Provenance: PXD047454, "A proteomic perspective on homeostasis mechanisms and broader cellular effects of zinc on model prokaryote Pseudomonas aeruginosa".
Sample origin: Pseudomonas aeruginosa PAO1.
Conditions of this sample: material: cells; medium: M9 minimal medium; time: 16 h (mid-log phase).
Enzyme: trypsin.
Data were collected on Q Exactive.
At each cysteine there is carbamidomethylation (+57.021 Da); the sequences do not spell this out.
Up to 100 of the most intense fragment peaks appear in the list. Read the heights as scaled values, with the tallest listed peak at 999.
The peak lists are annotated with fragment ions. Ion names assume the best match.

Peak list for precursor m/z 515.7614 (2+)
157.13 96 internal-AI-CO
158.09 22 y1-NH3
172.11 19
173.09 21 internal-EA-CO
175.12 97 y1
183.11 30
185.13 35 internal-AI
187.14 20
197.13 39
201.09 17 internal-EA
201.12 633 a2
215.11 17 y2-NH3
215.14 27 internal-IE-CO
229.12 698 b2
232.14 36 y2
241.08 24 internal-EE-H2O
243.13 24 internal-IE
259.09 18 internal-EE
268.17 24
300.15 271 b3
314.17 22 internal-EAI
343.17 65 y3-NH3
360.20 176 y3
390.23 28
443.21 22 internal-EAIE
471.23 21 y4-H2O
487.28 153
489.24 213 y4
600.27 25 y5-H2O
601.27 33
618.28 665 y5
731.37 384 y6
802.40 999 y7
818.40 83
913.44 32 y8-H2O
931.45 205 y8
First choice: VEAIEEQGR, confident
Calculated mass: 1029.5091 Da; Mass error: -0.8 ppm; Matched intensity: 92%; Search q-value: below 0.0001; From protein: Putative glutamine transport system permease protein GlnP (PA5075, Q9HUA8); Protein positions: 62-70; Organism: Pseudomonas aeruginosa; Order not shown by the fragments: none